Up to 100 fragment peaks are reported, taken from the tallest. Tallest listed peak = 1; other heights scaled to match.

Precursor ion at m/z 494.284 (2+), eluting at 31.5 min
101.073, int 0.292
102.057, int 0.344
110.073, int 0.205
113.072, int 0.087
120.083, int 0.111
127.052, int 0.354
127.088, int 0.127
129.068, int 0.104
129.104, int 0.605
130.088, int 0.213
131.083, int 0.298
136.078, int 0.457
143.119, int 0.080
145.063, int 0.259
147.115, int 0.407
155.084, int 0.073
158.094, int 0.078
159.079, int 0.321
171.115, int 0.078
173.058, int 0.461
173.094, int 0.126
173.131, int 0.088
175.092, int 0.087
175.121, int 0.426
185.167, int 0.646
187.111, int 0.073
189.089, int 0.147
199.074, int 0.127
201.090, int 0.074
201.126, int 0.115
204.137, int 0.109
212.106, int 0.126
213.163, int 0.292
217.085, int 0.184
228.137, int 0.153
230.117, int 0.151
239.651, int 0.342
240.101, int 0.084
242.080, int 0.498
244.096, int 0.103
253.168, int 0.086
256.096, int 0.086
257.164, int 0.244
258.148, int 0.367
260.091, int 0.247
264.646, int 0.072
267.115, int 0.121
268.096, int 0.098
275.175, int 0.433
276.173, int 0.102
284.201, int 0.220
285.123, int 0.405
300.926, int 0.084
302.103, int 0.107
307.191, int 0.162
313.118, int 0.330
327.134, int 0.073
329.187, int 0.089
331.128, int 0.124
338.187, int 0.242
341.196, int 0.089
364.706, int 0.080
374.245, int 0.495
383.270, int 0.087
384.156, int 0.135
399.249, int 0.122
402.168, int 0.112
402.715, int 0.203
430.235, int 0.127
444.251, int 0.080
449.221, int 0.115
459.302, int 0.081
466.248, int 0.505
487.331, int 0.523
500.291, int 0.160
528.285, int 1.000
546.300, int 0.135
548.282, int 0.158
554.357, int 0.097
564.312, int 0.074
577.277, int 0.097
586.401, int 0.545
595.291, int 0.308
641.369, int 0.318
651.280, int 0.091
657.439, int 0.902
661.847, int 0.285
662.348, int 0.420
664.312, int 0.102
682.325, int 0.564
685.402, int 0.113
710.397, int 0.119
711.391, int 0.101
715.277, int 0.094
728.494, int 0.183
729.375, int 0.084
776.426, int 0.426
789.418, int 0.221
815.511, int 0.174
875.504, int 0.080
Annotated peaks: 147.115 y1; 275.175 y2; 374.245 y3; 487.331 y4; 586.401 y5; 657.439 y6; 815.511 y8; 173.058 b2; 260.091 b3; 331.128 b4; 402.168 b5; 129.104 y1-H2O; 130.088 y1-NH3; 257.164 y2-H2O; 258.148 y2-NH3; 399.249 y8-H2O++; 242.080 b3-H2O; 313.118 b4-H2O; 384.156 b5-H2O; 145.063 a2; 212.106 int(SAA-H2O); 230.117 int(SAA); 284.201 int(AVI); 329.187 int(SAAV); 383.270 int(AVIV); 101.073 imm. Q
Shortlist:
  GDSAAVIVQK, 99%
PTMs: none
Molecular formula: C42H74N12O15
Matched intensity: 37%
Residues the ladder does not order: G1-D2

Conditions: Recorded for this sample: material: bacterial cells; medium: meat simulation medium; time: exponential growth phase. enzyme=trypsin. Measured on Q Exactive HF-X (HCD).